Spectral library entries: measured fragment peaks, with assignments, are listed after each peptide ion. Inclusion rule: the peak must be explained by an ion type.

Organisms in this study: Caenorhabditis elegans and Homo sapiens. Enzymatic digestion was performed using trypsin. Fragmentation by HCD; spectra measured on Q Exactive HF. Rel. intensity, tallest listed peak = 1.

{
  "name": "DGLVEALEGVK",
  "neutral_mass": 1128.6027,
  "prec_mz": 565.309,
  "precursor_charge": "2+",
  "mz": [84.045, 84.081, 86.097, 102.055, 129.103, 130.087, 143.118, 147.113, 157.134, 171.113, 173.056, 185.128, 201.088, 201.123, 215.139, 229.117, 243.134, 258.145, 286.140, 300.155, 303.202, 314.170, 432.246, 545.330, 616.368, 727.400, 745.409, 844.474],
  "intensity": [0.03, 0.05, 1.00, 0.05, 0.07, 0.04, 0.04, 0.11, 0.30, 0.04, 0.06, 0.14, 0.02, 0.06, 0.07, 0.04, 0.10, 0.16, 0.38, 0.05, 0.11, 0.05, 0.05, 0.04, 0.08, 0.03, 0.16, 0.15],
  "ann": ["imm. E-H2O", "imm. K-NH3", "imm. L/I", "imm. E", "y1-H2O", "y1-NH3", "internal GL-CO", "y1", "internal AL-CO", "internal GL", "b2", "internal AL", "internal EA", "internal VE-CO", "internal LE-CO", "internal VE", "internal LE", "a3", "b3", "internal VEA", "y3", "internal EAL", "y4", "y5", "y6", "y7-H2O", "y7", "y8"]
}
Estimated probability: 0.99

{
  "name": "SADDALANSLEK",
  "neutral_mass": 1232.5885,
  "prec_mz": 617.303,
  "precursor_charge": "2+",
  "mz": [86.097, 87.056, 102.056, 129.103, 130.086, 131.082, 147.113, 159.077, 258.144, 274.105, 302.098, 371.120, 442.157, 661.353, 774.435, 845.473, 1075.518],
  "intensity": [1.00, 0.10, 0.14, 0.52, 0.28, 0.66, 0.60, 0.47, 0.13, 0.14, 0.16, 0.09, 0.09, 0.34, 0.21, 0.11, 0.14],
  "ann": ["imm. L/I", "imm. N", "imm. E", "y1-H2O", "y1-NH3", "a2", "y1", "b2", "y2-H2O", "b3", "internal ADD", "b4-H2O", "b5-H2O", "y6", "y7", "y8", "y10"]
}
Estimated probability: 0.99

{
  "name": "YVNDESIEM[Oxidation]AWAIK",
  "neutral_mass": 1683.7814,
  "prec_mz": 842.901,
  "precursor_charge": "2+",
  "mz": [129.102, 130.087, 136.076, 147.113, 159.092, 201.124, 202.082, 230.077, 235.144, 260.197, 263.139, 331.234, 359.121, 377.184, 492.210, 517.316, 588.349, 735.396, 800.434, 864.432, 977.502, 1064.548, 1129.590, 1193.582, 1308.598, 1358.662, 1422.661],
  "intensity": [0.22, 0.15, 1.00, 0.30, 0.07, 0.09, 0.51, 0.18, 0.95, 0.09, 0.24, 0.14, 0.13, 0.07, 0.04, 0.13, 0.08, 0.07, 0.11, 0.12, 0.04, 0.11, 0.05, 0.05, 0.04, 0.09, 0.06],
  "ann": ["y1-H2O", "y1-NH3", "imm. Y", "y1", "imm. W", "internal SI", "internal ND-CO", "internal ND", "a2", "y2", "b2", "y3", "internal NDE", "b3", "b4", "y4", "y5", "y6", "y7-CH4SO", "y7", "y8", "y9", "y10-CH4SO", "y10", "y11", "y12-CH4SO", "y12"]
}
Estimated probability: 0.99

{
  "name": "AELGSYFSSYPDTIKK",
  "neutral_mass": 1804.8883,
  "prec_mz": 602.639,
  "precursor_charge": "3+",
  "mz": [129.102, 130.087, 136.076, 143.118, 147.113, 171.113, 173.092, 185.092, 187.145, 197.129, 201.087, 213.087, 215.139, 223.108, 240.134, 251.101, 258.145, 275.208, 290.113, 296.124, 308.124, 314.136, 489.340, 701.421, 864.492, 951.516, 1038.549, 1185.612],
  "intensity": [0.56, 0.28, 1.00, 0.29, 0.45, 0.41, 0.91, 0.09, 0.18, 0.12, 0.68, 0.12, 0.19, 0.18, 0.12, 0.08, 0.15, 0.16, 0.18, 0.11, 0.09, 0.16, 0.09, 0.52, 0.25, 0.18, 0.36, 0.22],
  "ann": ["y1-H2O", "y1-NH3", "imm. Y", "internal LG-CO", "y1", "internal LG", "a2", "internal PD-CO", "internal TI-CO", "internal TI-H2O", "b2", "internal PD", "internal TI", "internal SY-CO", "internal LGS-H2O", "internal SY", "internal LGS", "y2", "internal GSY-H2O", "internal PDT-H2O", "internal GSY", "internal PDT", "y4", "y6", "y7", "y8", "y9", "y10"]
}
Estimated probability: 0.99